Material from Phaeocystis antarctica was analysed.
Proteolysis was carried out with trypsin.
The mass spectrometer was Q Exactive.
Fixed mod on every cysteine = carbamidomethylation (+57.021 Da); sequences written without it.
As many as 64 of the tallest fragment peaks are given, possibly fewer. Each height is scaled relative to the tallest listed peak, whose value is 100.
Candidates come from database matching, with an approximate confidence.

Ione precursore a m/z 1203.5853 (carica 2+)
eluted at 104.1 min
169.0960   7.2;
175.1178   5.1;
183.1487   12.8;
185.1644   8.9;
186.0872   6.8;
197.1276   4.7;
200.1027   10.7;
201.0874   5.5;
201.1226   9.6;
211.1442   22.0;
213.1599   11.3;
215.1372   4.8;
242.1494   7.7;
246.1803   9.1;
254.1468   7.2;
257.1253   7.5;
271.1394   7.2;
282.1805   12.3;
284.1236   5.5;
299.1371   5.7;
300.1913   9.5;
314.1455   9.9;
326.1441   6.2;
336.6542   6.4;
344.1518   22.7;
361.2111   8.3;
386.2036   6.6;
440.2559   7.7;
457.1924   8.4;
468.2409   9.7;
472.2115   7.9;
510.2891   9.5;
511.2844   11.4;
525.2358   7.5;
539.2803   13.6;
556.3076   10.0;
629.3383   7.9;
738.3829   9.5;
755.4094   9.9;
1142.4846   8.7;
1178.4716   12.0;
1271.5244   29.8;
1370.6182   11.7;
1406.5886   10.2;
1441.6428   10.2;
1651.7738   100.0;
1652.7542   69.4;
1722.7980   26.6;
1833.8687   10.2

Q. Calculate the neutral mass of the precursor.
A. Neutral mass: 2405.156 Da; formula: (m/z − 1.00728) × 2.

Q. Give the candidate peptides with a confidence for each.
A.
1) VLSANAQAPIAVECFMDDIDVK - 0.99

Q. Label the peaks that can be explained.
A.
246.1803 → y2
361.2111 → y3
1142.4846 → y9
1271.5244 → y10
1370.6182 → y11
1441.6428 → y12
1651.7738 → y14
1722.7980 → y15
213.1599 → b2
300.1913 → b3
556.3076 → b6
755.4094 → b8
1833.8687 → y16-NH3
282.1805 → b3-H2O
468.2409 → b5-NH3
539.2803 → b6-NH3
738.3829 → b8-NH3
185.1644 → a2
169.0960 → int AP
183.1487 → int PI-CO
186.0872 → int AN
200.1027 → int AQ
201.1226 → int LS
211.1442 → int PI
257.1253 → int ANA
271.1394 → int AQA
314.1455 → int NAQ
386.2036 → int LSAN
510.2891 → int PIAVE

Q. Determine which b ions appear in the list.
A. b2, b3, b6 and b8.

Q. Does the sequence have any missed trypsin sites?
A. The peptide contains none.

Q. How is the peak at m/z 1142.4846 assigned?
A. Peak m/z 1142.4846 -> y9: the last 9 residues (CFMDDIDVK), charge 1+.